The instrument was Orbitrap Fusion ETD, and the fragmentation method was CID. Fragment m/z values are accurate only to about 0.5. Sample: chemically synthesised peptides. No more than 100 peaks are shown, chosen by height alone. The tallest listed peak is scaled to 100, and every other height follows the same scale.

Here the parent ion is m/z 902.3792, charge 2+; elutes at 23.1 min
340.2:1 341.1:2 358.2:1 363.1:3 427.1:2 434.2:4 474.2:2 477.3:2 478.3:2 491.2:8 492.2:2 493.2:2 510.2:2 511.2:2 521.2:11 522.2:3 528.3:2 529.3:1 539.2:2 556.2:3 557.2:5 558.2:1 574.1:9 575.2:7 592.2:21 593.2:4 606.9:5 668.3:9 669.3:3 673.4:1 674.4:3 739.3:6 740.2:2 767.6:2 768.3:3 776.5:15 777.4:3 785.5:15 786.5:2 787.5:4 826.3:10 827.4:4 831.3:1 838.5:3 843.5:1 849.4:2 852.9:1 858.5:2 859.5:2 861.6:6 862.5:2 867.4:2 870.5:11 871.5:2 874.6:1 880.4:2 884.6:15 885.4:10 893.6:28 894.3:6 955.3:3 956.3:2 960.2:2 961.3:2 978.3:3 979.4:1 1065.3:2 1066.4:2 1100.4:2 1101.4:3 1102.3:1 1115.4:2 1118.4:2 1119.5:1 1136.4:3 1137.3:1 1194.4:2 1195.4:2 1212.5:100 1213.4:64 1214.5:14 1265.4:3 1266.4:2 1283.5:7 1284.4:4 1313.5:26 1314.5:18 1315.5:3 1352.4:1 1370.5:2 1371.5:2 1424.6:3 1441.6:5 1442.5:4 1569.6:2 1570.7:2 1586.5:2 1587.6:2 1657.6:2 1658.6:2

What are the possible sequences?
SM[Oxidation]QQTPC[Carbamidomethyl]ESAFSSEAK (very high)

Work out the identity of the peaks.
363.1 is b3; 434.2 is y4; 478.3 is y9(2+); 491.2 is b4; 492.2 is b4 M+1; 521.2 is y5; 522.2 is y5 M+1; 574.1 is b5-H2O; 592.2 is b5; 593.2 is b5 M+1; 606.9 is y11(2+); 668.3 is y6; 669.3 is y6 M+1; 739.3 is y7; 740.2 is y7 M+1; 776.5 is y14-H2O(2+); 785.5 is y14(2+); 826.3 is y8; 827.4 is y8 M+1; 893.6 is parent-H2O(2+); 955.3 is y9; 956.3 is y9 M+1; 960.2 is b8-H2O; 978.3 is b8; 979.4 is b8 M+1; 1065.3 is b9; 1115.4 is y10; 1118.4 is b10-H2O; 1119.5 is b10-H2O M+1; 1136.4 is b10; 1137.3 is b10 M+1; 1194.4 is y11-H2O; 1212.5 is y11; 1213.4 is y11 M+1; 1265.4 is b11-H2O; 1283.5 is b11; 1284.4 is b11 M+1; 1313.5 is y12; 1314.5 is y12 M+1; 1370.5 is b12; 1371.5 is b12 M+1; 1424.6 is y13-NH3; 1441.6 is y13; 1442.5 is y13 M+1; 1569.6 is y14; 1570.7 is y14 M+1; 1586.5 is b14; 1587.6 is b14 M+1; 1657.6 is b15; 1658.6 is b15 M+1

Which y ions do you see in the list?
y4, y5, y6, y7, y8, y9, y10, y11, y12, y13 and y14.